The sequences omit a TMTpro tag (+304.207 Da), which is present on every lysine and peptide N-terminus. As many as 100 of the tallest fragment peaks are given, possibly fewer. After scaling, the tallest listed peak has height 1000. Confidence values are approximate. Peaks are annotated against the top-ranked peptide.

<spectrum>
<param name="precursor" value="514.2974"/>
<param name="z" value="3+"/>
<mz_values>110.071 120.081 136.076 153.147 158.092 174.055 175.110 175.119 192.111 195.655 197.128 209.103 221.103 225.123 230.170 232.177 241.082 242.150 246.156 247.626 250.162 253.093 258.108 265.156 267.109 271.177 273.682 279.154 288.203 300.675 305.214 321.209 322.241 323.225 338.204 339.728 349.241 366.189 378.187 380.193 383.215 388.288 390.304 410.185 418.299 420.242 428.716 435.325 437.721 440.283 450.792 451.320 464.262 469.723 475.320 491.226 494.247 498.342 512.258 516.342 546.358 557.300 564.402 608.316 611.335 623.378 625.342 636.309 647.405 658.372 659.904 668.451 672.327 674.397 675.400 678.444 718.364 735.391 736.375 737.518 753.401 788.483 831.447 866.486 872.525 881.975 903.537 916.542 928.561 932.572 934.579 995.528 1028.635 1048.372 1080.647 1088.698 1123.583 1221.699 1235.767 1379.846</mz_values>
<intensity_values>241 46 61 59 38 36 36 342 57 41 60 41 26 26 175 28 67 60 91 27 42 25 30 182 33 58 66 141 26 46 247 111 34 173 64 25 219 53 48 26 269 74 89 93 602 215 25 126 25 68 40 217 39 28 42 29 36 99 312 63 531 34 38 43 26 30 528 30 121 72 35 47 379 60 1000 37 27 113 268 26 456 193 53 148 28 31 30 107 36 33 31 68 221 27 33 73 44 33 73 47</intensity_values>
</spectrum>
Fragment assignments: {"175.119": "y1", "246.156": "y2", "383.215": "y3", "192.111": "y3²⁺", "512.258": "y4", "625.342": "y5", "753.401": "y6", "866.486": "y7", "995.528": "y8", "1123.583": "y9", "418.299": "b1", "546.358": "b2", "675.400": "b3", "788.483": "b4", "916.542": "b5", "158.092": "y1-NH3", "366.189": "y3-NH3", "494.247": "y4-H2O", "247.626": "y4-H2O²⁺", "608.316": "y5-NH3", "735.391": "y6-H2O", "736.375": "y6-NH3", "658.372": "b3-NH3", "390.304": "a1", "647.405": "a3", "209.103": "internal-HA", "242.150": "internal-LQ", "258.108": "internal-QE", "267.109": "internal-EH", "380.193": "internal-LEH", "110.071": "Imm-H", "305.214": "intact tag"}
Proposed peptide: LQELQLEHAR (prob. 99%)
Modifications: only the fixed ones; Formula: C61[13C]7H114N18[15N]2O20; Theoretical neutral mass: 1539.8694 Da; Explained intensity: 58%; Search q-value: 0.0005; Taxon: Mus musculus; Neutral mass: 1539.870 Da; Termini: one end was not made by the enzyme; Order taken from the database: none

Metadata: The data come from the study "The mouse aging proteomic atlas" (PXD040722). This one is from Mus musculus. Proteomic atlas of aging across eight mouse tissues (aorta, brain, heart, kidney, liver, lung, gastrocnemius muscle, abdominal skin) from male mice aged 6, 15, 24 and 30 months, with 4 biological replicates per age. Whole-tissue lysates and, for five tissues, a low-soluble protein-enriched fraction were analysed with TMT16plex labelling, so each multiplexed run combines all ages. Recorded for this sample: strain: C57BL/6J; genotype: wild type; mixed in run: ages 6, 15, 24 and 30 months. The peptides result from digestion with trypsin. The experiment used Orbitrap Fusion Lumos as its mass spectrometer.